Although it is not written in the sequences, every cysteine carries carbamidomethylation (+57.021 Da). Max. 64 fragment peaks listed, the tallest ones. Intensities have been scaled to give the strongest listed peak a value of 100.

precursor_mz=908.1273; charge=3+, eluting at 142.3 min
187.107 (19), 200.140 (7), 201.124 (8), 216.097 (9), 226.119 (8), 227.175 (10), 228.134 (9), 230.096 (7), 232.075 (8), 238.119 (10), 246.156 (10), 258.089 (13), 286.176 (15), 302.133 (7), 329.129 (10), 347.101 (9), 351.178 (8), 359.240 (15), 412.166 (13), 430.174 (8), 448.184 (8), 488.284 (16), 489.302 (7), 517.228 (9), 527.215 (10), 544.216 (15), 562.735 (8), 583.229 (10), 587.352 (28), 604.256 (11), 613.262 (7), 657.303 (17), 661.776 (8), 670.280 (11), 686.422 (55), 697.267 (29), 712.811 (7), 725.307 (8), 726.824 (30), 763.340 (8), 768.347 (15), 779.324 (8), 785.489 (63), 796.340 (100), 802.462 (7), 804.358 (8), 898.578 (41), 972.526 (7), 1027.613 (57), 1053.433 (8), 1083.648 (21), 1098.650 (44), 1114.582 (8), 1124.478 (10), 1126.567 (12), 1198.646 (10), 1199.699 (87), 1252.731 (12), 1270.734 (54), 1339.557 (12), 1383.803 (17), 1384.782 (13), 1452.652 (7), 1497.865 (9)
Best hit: ACDVHNVPCATNLATAELVVVELAR, 99%
Mods: only the fixed ones | Calculated monoisotopic mass: 2721.3578 Da | Error: +0.8 ppm | Explained intensity: 83% | Species: Cupriavidus metallidurans | Residues whose order the peaks leave open: A1-C2, V4-H5, P8-C9, A24-R25
Annotation: internal NL-28 at 200.140 | internal TN at 216.097 | internal NL at 228.134 | internal PC-28 at 230.096 | b2 at 232.075 | y2 at 246.156 | internal PC at 258.089 | internal LAT at 286.176 | internal TAE at 302.133 | internal PCA at 329.129 | b3 at 347.101 | internal VHN at 351.178 | y3 at 359.240 | internal PCAT at 430.174 | y4 at 488.284 | b9(2+) at 527.215 | internal PCATN at 544.216 | b10(2+) at 562.735 | b5 at 583.229 | y5 at 587.352 | b11-18(2+) at 604.256 | b11(2+) at 613.262 | internal PCATNL at 657.303 | b12-17(2+) at 661.776 | b12(2+) at 670.280 | y6 at 686.422 | b6 at 697.267 | b13(2+) at 726.824 | a7 at 768.347 | b7-17 at 779.324 | y7 at 785.489 | b7 at 796.340 | b15-17(2+) at 804.358 | y8 at 898.578 | y9 at 1027.613 | b9 at 1053.433 | y10 at 1098.650 | b10 at 1124.478 | y11 at 1199.699 | y12-18 at 1252.731 | y12 at 1270.734 | b12 at 1339.557 | y13 at 1383.803 | b13 at 1452.652 | y14 at 1497.865

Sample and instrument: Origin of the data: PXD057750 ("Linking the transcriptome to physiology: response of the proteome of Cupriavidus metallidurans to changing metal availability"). Origin (species): Cupriavidus metallidurans CH34. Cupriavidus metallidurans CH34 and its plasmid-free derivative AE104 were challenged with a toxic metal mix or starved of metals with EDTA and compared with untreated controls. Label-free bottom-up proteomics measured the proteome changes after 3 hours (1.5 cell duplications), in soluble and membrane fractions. Sample details: medium: Tris-buffered mineral salt medium with sodium gluconate. Proteolysis was carried out with trypsin. The measurements used Orbitrap Exploris 480 as the mass spectrometer and HCD for fragmentation.